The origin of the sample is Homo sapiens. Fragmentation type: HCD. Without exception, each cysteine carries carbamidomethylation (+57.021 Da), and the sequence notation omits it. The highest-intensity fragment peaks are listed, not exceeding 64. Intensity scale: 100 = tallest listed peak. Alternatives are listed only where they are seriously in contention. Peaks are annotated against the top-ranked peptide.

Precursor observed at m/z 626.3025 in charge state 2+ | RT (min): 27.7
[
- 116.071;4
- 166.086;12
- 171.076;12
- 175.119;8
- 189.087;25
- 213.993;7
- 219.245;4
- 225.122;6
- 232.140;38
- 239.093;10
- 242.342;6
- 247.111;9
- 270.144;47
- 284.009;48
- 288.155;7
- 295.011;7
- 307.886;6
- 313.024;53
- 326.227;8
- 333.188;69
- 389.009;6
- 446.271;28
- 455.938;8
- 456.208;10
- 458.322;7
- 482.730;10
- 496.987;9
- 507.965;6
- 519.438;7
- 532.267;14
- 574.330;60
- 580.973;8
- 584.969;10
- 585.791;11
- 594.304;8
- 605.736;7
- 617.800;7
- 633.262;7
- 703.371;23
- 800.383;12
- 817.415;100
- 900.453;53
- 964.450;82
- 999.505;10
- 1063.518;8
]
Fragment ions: 175.119 y1; 232.140 y2; 333.188 y3; 446.271 y4; 574.330 y5; 703.371 y6; 817.415 y7; 964.450 y8; 482.730 y8^2; 1063.518 y9; 532.267 y9^2; 189.087 b2; 288.155 b3; 800.383 y7-NH3; 900.453 y8-CH4SO; 171.076 b2-H2O; 270.144 b3-H2O; 594.304 parent-CH4SO^2; 247.111 int(VM(+15.99))
First choice: STVM(+15.99)NEQITGR, probability 99%
Chemical formula: C49H86N16O20S
Theoretical neutral mass: 1250.5925 Da
Mass error: -1.6 ppm
Matched intensity: 68%
Bonds covered: 9 of 10
Neutral mass: 1250.590 Da